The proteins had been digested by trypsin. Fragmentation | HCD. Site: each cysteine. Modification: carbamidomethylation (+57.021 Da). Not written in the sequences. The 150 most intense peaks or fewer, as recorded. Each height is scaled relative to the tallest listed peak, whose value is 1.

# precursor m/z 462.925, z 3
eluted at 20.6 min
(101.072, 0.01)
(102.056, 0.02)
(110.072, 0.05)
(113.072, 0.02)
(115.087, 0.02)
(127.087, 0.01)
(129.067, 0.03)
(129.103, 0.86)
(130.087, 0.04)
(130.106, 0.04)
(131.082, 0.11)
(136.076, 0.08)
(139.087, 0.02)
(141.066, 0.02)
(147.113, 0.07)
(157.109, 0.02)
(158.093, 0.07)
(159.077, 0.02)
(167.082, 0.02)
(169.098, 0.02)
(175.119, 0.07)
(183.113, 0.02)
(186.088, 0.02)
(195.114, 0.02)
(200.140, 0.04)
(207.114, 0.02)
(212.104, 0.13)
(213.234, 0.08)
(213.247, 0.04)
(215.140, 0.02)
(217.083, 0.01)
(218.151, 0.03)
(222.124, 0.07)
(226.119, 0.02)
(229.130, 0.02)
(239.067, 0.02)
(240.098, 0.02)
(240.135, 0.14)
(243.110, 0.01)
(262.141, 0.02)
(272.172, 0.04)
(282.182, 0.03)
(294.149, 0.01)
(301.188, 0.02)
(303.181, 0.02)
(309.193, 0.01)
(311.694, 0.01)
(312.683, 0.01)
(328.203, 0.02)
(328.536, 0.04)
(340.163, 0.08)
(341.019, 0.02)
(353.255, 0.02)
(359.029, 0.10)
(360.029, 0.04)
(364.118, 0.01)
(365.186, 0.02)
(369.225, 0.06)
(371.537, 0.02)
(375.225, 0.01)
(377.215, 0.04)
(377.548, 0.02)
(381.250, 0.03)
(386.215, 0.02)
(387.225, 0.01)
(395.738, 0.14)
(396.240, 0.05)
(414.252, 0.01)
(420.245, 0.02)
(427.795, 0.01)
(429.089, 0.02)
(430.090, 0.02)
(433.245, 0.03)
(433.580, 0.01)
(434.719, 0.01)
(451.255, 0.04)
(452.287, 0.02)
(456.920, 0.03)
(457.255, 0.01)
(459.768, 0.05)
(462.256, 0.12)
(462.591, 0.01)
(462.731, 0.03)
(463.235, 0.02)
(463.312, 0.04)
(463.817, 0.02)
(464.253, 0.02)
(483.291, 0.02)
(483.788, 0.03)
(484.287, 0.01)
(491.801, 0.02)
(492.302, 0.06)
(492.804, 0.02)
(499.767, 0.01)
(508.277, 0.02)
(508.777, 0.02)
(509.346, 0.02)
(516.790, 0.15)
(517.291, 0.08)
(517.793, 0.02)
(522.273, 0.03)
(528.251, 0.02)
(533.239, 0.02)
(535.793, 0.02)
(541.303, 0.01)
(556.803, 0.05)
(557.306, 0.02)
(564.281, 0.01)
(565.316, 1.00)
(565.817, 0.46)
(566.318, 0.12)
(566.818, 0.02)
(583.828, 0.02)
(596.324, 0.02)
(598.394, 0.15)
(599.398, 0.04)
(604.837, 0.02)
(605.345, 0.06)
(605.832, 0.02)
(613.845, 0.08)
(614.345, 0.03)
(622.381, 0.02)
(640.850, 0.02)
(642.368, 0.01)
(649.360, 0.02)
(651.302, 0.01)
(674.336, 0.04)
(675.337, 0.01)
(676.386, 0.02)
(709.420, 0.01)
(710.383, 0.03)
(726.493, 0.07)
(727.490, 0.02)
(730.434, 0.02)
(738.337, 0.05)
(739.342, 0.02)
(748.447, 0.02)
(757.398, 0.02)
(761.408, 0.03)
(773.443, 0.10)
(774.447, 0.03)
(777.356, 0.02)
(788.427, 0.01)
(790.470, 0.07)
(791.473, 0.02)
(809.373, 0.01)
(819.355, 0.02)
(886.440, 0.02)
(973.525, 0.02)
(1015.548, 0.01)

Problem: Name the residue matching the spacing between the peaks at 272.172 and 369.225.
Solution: A difference of 97.053 is observed; it matches proline (P), residue mass 97.053.

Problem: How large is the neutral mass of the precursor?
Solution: 1385.753 Da [(m/z − 1.00728) × 3].

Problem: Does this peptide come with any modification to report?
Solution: No reportable modification.

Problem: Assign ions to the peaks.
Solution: {"175.119": "y1", "272.172": "y2", "369.225": "y3", "622.381": "y5", "311.694": "y5^2+", "790.470": "y7", "395.738": "y7^2+", "459.768": "y8^2+", "516.790": "y9^2+", "565.316": "y10^2+", "377.215": "y10^3+", "157.109": "y1-H2O", "158.093": "y1-NH3", "303.181": "y5-NH3^2+", "676.386": "y6-NH3", "773.443": "y7-NH3", "387.225": "y7-NH3^2+", "451.255": "y8-NH3^2+", "1015.548": "y9-NH3", "508.277": "y9-NH3^2+", "556.803": "y10-NH3^2+", "240.135": "b2-H2O", "169.098": "b3-H2O^2+", "226.119": "b4-H2O^2+", "102.056": "a1", "456.920": "parent-H2O^3+", "340.163": "int(PNQ)", "101.072": "immonium Q", "377.548": "y10^3+ iso1", "396.240": "y7^2+ iso1", "457.255": "parent-H2O^3+ iso1", "508.777": "y9-NH3^2+ iso1", "517.291": "y9^2+ iso1", "517.793": "y9^2+ iso2", "557.306": "y10-NH3^2+ iso1", "565.817": "y10^2+ iso1", "566.318": "y10^2+ iso2", "566.818": "y10^2+ iso3", "774.447": "y7-NH3 iso1", "791.473": "y7 iso1"}

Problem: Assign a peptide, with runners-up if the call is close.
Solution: EKPNQPAPRPPR (high)